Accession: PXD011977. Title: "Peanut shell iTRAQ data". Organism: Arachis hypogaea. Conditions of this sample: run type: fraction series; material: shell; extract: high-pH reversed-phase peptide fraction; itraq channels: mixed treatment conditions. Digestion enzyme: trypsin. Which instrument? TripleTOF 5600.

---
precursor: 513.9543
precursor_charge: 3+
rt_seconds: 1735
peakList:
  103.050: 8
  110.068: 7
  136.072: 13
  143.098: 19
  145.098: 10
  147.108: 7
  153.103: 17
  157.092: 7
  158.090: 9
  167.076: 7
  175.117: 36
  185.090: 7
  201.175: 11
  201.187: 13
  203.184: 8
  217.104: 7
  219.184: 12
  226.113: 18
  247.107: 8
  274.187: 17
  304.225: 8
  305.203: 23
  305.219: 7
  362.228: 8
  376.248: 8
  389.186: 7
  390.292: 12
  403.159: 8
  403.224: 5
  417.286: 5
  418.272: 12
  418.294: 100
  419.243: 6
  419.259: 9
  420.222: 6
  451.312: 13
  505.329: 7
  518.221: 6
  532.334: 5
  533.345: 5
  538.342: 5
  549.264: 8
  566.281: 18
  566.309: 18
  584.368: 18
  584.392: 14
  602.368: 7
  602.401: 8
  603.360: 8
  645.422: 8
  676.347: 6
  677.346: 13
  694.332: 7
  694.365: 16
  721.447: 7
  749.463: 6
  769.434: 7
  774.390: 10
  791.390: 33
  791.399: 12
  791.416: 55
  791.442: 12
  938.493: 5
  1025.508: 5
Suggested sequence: (itraq8)-LPSFPQYEVR
Match probability: 99%
Molecular formula: C65[13C]7H110N17[15N]O19
Precursor mass error: +0.7 ppm
Matched intensity: 32%
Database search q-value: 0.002
Protein's organism: Arachis hypogaea
Measured neutral mass: 1538.841 Da
Stretches of unproven order: S3-F4, Q6-Y7
Assigned peaks: y_1-NH3 158.090 | y_1 175.117 | y_2 274.187 | y_3 403.224 | b_1 418.294 | internal PQYE 518.221 | y_4-NH3 549.264 | b_3-H2O 584.368 | y_5-H2O 676.347 | y_5 694.365 | a_4 721.447 | b_4 749.463 | y_6-NH3 774.390 | y_6 791.399 | y_8 1025.508